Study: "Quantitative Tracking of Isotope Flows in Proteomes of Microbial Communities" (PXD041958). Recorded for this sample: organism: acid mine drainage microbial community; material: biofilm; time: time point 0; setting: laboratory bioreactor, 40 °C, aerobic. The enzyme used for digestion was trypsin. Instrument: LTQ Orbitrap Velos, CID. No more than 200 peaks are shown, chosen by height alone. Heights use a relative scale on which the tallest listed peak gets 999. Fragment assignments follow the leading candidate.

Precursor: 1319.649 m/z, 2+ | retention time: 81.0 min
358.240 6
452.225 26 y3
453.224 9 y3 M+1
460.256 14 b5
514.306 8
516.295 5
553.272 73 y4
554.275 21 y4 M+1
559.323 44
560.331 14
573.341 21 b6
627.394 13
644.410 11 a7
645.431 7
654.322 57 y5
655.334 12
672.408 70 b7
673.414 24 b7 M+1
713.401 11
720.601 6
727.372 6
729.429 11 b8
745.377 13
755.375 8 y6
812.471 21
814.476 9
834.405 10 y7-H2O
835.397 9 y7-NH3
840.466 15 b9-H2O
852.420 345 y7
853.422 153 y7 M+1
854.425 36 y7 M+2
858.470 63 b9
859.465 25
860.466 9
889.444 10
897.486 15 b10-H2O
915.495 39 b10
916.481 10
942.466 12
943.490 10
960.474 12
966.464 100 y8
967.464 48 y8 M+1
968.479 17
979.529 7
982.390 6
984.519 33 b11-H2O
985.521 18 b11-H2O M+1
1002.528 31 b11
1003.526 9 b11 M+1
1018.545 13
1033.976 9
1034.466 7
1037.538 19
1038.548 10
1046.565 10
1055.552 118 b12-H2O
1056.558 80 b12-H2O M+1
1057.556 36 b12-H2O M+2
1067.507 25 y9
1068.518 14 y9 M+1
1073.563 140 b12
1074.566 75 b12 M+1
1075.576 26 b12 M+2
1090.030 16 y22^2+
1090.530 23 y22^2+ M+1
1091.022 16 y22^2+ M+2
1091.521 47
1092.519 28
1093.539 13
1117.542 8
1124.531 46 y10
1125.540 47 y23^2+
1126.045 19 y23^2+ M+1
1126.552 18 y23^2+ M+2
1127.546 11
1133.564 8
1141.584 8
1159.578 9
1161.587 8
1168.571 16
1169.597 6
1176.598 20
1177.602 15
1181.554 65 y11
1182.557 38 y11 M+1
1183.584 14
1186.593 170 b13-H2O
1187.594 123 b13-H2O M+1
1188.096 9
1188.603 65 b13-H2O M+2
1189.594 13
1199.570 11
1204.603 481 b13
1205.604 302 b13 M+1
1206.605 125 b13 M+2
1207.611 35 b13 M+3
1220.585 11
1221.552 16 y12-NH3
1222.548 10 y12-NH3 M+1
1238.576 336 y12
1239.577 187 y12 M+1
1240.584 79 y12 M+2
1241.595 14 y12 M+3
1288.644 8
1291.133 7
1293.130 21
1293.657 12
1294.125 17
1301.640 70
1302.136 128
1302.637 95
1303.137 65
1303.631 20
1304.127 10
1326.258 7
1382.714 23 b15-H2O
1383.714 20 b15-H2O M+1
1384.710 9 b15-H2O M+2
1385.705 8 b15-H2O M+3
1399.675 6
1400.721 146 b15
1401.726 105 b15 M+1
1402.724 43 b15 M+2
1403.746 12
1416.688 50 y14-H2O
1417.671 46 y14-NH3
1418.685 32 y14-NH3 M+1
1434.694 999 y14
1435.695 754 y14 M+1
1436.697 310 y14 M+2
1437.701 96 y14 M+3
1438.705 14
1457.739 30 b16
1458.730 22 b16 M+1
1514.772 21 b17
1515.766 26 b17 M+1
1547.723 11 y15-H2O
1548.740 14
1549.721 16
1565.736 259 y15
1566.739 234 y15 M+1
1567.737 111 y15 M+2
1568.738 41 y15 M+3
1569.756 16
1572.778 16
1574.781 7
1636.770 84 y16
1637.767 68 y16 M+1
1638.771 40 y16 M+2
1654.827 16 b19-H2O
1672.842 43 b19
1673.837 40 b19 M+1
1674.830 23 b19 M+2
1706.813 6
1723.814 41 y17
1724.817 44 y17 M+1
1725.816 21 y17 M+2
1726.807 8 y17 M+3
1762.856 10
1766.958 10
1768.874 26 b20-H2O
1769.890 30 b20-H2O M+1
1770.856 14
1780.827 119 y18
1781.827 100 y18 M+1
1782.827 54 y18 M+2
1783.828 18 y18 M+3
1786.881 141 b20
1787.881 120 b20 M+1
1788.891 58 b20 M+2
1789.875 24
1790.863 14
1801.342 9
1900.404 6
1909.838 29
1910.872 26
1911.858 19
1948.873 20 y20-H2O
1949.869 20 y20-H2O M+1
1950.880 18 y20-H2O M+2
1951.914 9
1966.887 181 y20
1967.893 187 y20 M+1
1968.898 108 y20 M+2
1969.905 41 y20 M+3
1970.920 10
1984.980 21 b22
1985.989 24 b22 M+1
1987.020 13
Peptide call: IGAFALVGEGSAMPVGGGTNPTTTYNR - 0.99
Chemical formula: C114H180N32O38S | Bond coverage: 20 of 26 | Measured neutral mass: 2637.283 Da